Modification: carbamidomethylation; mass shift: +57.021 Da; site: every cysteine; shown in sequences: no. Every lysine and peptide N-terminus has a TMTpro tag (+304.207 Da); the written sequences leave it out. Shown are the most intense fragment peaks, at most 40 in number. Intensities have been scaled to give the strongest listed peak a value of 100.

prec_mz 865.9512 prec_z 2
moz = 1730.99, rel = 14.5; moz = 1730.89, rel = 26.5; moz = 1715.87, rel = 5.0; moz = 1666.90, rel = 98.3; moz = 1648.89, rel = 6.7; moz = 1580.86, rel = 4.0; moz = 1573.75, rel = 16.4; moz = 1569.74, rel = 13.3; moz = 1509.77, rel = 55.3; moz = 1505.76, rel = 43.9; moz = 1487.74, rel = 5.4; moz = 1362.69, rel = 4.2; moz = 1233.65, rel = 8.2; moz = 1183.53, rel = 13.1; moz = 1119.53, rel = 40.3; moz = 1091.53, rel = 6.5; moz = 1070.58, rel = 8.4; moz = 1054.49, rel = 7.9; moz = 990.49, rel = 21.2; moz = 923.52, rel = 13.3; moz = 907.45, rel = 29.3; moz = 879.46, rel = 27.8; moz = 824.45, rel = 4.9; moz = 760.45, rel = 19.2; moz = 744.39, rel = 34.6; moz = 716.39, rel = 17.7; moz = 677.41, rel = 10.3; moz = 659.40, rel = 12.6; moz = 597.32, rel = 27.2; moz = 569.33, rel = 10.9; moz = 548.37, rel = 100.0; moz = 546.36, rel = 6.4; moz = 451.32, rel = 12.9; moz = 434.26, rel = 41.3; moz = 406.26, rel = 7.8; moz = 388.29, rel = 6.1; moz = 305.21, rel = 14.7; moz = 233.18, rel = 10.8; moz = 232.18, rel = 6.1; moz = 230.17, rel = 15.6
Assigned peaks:
ion	m/z
y1 +K	451.32
y2 +P	548.37
y3 +E	677.41
y4 +M[Oxidation]	824.45
b1 +E	434.26
b2 +Y	597.32
b3 +F	744.39
b4 +Y	907.45
b5 +M[Oxidation]	1054.49
b6 +E	1183.53
y3-H2O	659.40
y4-CH4SO	760.45
y5-CH4SO	923.52
y6-CH4SO	1070.58
y7-CH4SO	1233.65
b5-CH4SO	990.49
b6-CH4SO	1119.53
a1	406.26
a2	569.33
a3	716.39
a4	879.46
precursor	1730.89
whole tag	305.21
Top candidate: EYFYM[Oxidation]EPK [99%]
Theoretical neutral mass: 1729.8882 Da
Share of listed intensity explained: 62%
Bond coverage: 7 of 7
Organism: Python bivittatus
Order not fixed by the main ion series: none

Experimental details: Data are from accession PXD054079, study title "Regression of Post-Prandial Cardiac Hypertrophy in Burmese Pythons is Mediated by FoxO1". The sample is from Python bivittatus. Conditions of this sample: material: heart ventricle tissue; mixed: pooled feeding timepoints (TMT multiplex). Digestion enzyme: trypsin. Instrument used: Q Exactive HF-X. Fragment m/z values are singly charged equivalents where a charge could be assigned, and as recorded otherwise.